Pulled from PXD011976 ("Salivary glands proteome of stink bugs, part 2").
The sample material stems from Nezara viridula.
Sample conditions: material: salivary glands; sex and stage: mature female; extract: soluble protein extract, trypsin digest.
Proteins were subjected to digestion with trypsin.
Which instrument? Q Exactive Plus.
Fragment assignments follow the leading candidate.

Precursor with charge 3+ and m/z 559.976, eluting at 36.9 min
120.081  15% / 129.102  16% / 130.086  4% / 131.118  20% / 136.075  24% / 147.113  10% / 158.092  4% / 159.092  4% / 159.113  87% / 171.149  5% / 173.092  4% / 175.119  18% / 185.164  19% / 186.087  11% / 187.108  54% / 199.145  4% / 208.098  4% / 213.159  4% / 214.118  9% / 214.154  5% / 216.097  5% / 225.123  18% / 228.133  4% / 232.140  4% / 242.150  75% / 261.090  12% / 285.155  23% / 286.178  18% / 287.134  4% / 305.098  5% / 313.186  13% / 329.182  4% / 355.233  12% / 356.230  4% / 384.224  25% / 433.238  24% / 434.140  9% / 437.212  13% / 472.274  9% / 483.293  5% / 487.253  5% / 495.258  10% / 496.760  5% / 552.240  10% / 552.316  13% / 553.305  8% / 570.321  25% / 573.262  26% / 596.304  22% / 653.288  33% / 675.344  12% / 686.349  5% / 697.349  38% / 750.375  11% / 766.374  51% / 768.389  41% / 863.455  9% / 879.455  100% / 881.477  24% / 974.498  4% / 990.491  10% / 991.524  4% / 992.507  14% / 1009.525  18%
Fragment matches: 147.11 -> y1, 433.24 -> y4, 596.30 -> y5, 697.35 -> y6, 768.39 -> y7, 881.48 -> y8, 1009.53 -> y9, 187.11 -> b2, 286.18 -> b3, 570.32 -> b6, 129.10 -> y1-H2O, 130.09 -> y1-NH3, 329.18 -> y3-NH3, 750.38 -> y7-H2O, 863.46 -> y8-H2O, 991.52 -> y9-H2O, 992.51 -> y9-NH3, 496.76 -> y9-NH3(2+), 552.32 -> b6-H2O, 553.31 -> b6-NH3, 159.11 -> a2, 158.09 -> internal-NA-CO, 171.15 -> internal-VV-CO, 173.09 -> internal-AT, 186.09 -> internal-NA, 199.15 -> internal-VV, 214.12 -> internal-VN, 216.10 -> internal-SQ, 228.13 -> internal-VQ, 285.16 -> internal-VNA, 287.13 -> internal-SQA, 313.19 -> internal-VVN, 384.22 -> internal-VVNA, 136.08 -> imm. Y
Rank 1: SVVVNAVQLATYSQAK
Probability correct: 99%
Theoretical neutral mass: 1676.9097 Da | Matched intensity: 53% | Cleavages seen: 10 of 15 | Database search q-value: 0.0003 | Protein match: Mitochondrial 2-oxoglutarate/malate carrier protein (NEZAVI_LOCUS15292, A0A9P0HTZ0) | Residues: 183-198 | Protein's organism: Nezara viridula | Measured neutral mass: 1676.906 Da
Probable second peptide in the scan: LQIITDFDR/2 at m/z 560.80, with 175.12 -> y1, 242.15 -> b2, 355.23 -> b3, 437.21 -> y3, 552.24 -> y4, 653.29 -> y5, 766.37 -> y6, 879.46 -> y7